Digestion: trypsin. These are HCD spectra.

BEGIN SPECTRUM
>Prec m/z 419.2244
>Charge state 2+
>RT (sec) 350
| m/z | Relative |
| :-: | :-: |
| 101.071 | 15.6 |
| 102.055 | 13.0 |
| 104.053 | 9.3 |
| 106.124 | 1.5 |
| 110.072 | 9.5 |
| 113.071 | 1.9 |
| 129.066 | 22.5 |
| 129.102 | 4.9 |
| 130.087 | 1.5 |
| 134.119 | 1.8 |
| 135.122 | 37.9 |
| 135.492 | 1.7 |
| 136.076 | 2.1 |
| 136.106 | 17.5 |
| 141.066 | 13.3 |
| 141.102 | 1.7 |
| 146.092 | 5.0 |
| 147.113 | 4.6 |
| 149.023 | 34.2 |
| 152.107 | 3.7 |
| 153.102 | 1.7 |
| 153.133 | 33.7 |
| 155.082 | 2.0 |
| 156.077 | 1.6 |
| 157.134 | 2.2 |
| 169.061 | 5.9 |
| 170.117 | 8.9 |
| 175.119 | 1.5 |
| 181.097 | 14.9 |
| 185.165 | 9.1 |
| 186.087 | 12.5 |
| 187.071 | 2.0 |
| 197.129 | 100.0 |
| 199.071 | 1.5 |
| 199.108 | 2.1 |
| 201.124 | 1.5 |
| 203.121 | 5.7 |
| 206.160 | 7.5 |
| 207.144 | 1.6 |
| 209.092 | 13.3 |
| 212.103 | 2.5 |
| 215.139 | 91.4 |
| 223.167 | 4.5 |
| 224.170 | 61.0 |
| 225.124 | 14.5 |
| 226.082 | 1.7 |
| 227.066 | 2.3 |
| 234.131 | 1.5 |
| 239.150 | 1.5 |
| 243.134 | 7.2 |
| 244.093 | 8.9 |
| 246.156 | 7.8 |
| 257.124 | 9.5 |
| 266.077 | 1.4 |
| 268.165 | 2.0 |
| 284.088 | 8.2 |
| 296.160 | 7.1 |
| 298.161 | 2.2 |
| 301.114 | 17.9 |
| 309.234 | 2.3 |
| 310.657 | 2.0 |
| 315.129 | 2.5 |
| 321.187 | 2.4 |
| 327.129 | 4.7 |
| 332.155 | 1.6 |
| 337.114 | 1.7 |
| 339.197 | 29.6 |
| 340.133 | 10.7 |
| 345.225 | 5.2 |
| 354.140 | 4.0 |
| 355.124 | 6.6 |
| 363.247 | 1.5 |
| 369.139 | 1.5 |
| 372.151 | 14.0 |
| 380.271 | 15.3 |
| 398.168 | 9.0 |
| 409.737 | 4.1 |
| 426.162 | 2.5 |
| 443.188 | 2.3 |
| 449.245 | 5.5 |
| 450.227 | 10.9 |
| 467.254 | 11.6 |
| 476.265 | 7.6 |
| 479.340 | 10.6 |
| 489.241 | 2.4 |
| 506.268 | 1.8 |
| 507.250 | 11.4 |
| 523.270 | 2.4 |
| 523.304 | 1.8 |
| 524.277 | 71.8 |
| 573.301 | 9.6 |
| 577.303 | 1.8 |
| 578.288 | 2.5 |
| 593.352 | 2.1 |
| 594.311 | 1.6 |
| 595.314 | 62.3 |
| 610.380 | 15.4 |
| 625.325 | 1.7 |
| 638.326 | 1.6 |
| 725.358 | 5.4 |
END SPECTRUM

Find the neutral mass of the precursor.
By the relation M = (m/z − 1.00728) × 2, M is 836.434 Da.

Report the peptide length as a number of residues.
Residues: 8.

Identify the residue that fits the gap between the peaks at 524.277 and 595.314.
The difference is 71.037, which corresponds to alanine (A), residue mass 71.037.

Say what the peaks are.
153.13 y1, 224.17 y2, 339.20 y3, 467.25 y4, 234.13 y4++, 524.28 y5, 595.31 y6, 298.16 y6++, 243.13 b2, 135.12 y1-H2O, 136.11 y1-NH3, 206.16 y2-H2O, 207.14 y2-NH3, 321.19 y3-H2O, 449.25 y4-H2O, 450.23 y4-NH3, 506.27 y5-H2O, 507.25 y5-NH3, 577.30 y6-H2O, 578.29 y6-NH3, 225.12 b2-H2O, 296.16 b3-H2O, 102.06 a1, 215.14 a2, 129.07 AG internal, 186.09 GQ internal, 187.07 DA internal, 244.09 QD internal, 257.12 AGQ internal, 301.11 GQD internal, 315.13 QDA internal, 372.15 AGQD internal, 101.07 imm. Q

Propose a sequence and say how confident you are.
ELAGQDAK[+6.0201] 99%

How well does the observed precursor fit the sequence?
The deviation from the calculated m/z of 419.2240 is +0.9 ppm.

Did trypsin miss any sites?
Missed cleavages: none.

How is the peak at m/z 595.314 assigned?
The peak at m/z 595.314 is y6: the last 6 residues (AGQDAK), charge 1+.

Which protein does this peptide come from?
Annexin A13 (Anxa13, Q99JG3), residues 170 to 177.